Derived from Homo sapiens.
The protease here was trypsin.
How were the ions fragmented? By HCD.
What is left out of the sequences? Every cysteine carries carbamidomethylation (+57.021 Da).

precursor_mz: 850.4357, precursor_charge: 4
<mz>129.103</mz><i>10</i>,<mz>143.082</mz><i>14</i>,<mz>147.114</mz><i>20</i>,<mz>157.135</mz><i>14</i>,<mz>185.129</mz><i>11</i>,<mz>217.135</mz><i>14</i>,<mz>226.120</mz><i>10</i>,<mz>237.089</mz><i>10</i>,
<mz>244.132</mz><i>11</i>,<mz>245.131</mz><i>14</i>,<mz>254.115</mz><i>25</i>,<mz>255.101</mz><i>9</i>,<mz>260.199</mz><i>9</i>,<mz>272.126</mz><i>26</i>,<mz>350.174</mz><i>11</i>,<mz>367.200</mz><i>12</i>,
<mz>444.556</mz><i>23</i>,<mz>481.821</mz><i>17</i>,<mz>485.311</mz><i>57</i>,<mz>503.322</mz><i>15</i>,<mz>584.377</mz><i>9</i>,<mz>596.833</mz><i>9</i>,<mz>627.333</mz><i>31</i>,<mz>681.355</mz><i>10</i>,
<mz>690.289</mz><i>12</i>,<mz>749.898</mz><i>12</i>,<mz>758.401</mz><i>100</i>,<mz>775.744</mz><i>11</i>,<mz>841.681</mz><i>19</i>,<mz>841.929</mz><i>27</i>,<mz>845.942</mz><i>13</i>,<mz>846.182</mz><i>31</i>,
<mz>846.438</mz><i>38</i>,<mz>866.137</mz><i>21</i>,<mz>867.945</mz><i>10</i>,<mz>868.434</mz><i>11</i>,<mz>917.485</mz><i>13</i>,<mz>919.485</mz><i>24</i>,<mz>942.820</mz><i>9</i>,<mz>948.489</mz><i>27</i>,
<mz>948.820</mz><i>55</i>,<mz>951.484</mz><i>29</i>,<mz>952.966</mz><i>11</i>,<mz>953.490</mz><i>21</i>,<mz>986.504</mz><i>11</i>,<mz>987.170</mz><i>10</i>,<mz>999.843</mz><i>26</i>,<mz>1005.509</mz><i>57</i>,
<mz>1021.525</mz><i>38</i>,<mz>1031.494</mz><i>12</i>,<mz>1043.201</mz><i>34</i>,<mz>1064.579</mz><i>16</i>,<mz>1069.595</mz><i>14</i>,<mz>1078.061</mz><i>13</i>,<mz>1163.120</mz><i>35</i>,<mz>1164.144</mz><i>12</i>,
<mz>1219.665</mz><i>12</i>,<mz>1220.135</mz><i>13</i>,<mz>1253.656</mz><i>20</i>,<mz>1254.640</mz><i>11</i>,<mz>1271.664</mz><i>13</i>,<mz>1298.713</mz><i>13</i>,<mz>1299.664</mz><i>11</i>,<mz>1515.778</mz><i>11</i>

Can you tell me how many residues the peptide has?
It has 32 residues.

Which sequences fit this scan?
(ac)-QTIGNSCGTIGLIHAVANNQDKLGFEDGSVLK
Certainty: 0.99

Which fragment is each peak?
129.103 [y1-H2O+]; 143.082 [a1+]; 147.114 [y1+]; 244.132 [a2+]; 254.115 [b2-H2O+]; 255.101 [b2-NH3+]; 260.199 [y2+]; 272.126 [b2+]; 367.200 [b3-H2O+]; 485.311 [y5-H2O+]; 503.322 [y5+]; 596.833 [y11++]; 681.355 [y19+++]; 775.744 [y22+++]; 845.942 [p-H2O++++]; 846.182 [p-NH3++++]; 846.438 [p-NH3++++ 13C]; 866.137 [y25+++]; 867.945 [y16++]; 868.434 [b17++]; 917.485 [y17++]; 919.485 [y26+++]; 948.489 [y27+++]; 948.820 [y27+++ 13C]; 951.484 [y9+]; 986.504 [y28+++]; 1005.509 [y29+++]; 1021.525 [y19++]; 1043.201 [y30+++]; 1064.579 [y10+]; 1078.061 [y20++]; 1163.120 [y22++]; 1219.665 [y23++]; 1298.713 [y25++]

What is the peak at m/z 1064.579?
At m/z 1064.579: y10+, corresponding to the last 10 residues (LGFEDGSVLK), charge 1+.

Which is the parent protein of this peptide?
Ubiquitin carboxyl-terminal hydrolase isozyme L1 (UCHL1, P09936), residues 84 to 115.